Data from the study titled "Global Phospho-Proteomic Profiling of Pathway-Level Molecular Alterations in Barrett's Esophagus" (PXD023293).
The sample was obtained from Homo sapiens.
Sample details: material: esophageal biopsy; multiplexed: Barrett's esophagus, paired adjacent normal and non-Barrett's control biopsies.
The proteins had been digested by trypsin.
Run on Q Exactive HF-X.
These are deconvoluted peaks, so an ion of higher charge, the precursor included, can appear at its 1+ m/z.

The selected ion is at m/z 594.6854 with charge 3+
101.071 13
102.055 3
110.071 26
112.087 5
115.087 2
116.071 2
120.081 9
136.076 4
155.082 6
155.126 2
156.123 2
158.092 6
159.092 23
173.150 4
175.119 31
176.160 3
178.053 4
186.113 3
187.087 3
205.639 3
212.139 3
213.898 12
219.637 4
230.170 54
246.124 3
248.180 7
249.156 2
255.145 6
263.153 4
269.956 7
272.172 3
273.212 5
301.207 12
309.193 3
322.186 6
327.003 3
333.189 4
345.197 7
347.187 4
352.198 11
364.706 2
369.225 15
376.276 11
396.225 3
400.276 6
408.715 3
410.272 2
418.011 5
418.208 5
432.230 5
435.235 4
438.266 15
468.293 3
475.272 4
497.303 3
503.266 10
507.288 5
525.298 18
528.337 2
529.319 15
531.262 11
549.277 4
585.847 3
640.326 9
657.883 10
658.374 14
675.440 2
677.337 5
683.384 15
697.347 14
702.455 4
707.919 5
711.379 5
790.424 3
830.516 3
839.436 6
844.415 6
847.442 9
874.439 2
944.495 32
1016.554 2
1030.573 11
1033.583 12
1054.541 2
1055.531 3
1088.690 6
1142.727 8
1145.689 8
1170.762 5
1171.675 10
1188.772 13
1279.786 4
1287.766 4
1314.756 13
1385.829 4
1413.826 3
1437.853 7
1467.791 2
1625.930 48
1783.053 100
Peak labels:
* 110.071 = imm H
* 112.087 = imm R-NH3
* 120.081 = imm F
* 158.092 = y1-NH3
* 175.119 = y1
* 230.170 = intact tag
* 255.145 = y2-NH3
* 272.172 = y2
* 345.197 = b1
* 352.198 = y3-NH3
* 369.225 = y3
* 432.230 = b2
* 468.293 = y4
* 475.272 = a3
* 503.266 = b3
* 640.326 = b4
* 657.883 = b8++
* 675.440 = int GFLK(tmt)
* 697.347 = b5
* 844.415 = b6
* 1142.727 = y8
* 1279.786 = y9
* 1314.756 = b8
* 1385.829 = a9
* 1413.826 = b9
* 1437.853 = y11
Candidate peptides:
- (tmt)-DSAHGFLK(tmt)VPPR [almost certain]
Modifications: a TMT 6/10/11-plex tag on the N-terminus and a TMT 6/10/11-plex tag on K8; Matched intensity: 31%; Source protein: Serotransferrin (TF, P02787); Order taken from the database: L7-K8